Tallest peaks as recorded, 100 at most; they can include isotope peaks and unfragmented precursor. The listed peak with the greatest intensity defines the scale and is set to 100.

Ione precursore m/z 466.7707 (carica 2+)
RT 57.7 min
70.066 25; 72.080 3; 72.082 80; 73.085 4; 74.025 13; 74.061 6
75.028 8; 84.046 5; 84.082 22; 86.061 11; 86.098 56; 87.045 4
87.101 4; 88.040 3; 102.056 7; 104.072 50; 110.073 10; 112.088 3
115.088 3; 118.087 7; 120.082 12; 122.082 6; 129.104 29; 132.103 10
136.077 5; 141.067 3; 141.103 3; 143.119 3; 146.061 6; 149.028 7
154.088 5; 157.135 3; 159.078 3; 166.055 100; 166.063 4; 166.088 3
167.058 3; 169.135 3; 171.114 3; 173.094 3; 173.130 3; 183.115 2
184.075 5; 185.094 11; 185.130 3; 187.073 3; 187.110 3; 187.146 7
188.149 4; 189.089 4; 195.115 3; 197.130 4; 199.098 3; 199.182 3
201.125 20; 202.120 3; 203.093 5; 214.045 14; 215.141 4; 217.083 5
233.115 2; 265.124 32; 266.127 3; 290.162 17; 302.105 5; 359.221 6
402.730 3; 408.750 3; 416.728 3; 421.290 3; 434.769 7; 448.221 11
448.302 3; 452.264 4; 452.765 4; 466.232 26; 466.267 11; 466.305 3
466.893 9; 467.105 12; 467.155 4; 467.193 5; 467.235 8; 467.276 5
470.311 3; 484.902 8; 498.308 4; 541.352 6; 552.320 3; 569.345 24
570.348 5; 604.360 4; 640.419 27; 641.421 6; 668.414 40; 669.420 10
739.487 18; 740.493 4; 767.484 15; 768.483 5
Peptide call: REVIAVVM[Oxidation]
How sure: 99%
Mods: oxidation on M8; Monoisotopic mass: 931.5161 Da; Precursor error: +11.5 ppm; Matched intensity: 41%; From protein: Protein FAM83D (FAM83D, Q9H4H8); Precursor neutral mass: 931.527 Da
Labelled peaks:
ion	m/z
immonium V	72.080
immonium E-18	84.046
immonium L/I	86.098
immonium L/I+i	87.101
immonium E	102.056
immonium R-17	112.088
y1	166.055
y1+i	167.058
y2-64	201.125
y2	265.124
y2+i	266.127
p-64(2+)	434.769
a4	470.311
b4	498.308
a5	541.352
b5-17	552.320
b5	569.345
b5+i	570.348
a6	640.419
a6+i	641.421
b6	668.414
b6+i	669.420
a7	739.487
a7+i	740.493
b7	767.484
b7+i	768.483

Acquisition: The analysed material came from Homo sapiens. Experimental condition: strain: HAP1; material: cultured cells; extract: HLA class I immunopeptides (W6/32 immunoprecipitation). No enzymatic digestion preceded the measurement of these peptides. The spectra come from Q Exactive HF, and fragmentation was by HCD.